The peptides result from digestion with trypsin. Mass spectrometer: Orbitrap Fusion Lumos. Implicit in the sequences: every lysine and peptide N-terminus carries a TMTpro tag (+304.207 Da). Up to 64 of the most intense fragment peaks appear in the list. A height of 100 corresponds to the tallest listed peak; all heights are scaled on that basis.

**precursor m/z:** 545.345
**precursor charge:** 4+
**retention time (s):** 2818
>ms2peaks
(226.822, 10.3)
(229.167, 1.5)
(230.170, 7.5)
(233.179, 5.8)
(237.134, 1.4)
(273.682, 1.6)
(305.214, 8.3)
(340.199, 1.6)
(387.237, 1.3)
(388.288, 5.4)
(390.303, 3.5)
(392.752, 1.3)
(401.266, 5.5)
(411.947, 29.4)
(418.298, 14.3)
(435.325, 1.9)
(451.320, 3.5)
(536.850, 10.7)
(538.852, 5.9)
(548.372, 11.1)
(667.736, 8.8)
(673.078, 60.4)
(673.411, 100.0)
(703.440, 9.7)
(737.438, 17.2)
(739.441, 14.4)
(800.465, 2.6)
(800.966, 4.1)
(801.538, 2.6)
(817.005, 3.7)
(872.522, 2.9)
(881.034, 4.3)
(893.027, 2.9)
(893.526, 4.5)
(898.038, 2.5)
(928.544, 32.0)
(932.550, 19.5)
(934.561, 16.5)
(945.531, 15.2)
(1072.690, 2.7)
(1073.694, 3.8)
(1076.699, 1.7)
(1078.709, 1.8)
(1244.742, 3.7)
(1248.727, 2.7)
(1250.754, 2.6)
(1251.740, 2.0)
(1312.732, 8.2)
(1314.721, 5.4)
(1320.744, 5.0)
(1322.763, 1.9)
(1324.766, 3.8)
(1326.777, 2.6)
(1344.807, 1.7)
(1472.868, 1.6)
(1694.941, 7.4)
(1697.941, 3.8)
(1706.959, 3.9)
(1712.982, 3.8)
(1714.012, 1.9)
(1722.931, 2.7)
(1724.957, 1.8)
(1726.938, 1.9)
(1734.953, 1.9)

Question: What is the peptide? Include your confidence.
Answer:
1. LQQVGDKPRPK [99%]

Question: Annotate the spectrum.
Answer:
y1: 451.320
y2: 548.372
y4++: 401.266
y5+++: 411.947
y7++: 703.440
y9++: 817.005
y10++: 881.034
b1: 418.298
b6: 945.531
y4-NH3++: 392.752
y10-NH3++: 872.522
a1: 390.303
intact tag: 305.214

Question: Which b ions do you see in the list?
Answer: b1 and b6.

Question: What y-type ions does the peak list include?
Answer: y1, y2, y4, y5, y7, y9 and y10.

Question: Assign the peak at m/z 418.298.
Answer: It is b1 at m/z 418.298: the first residue (L), charge 1+.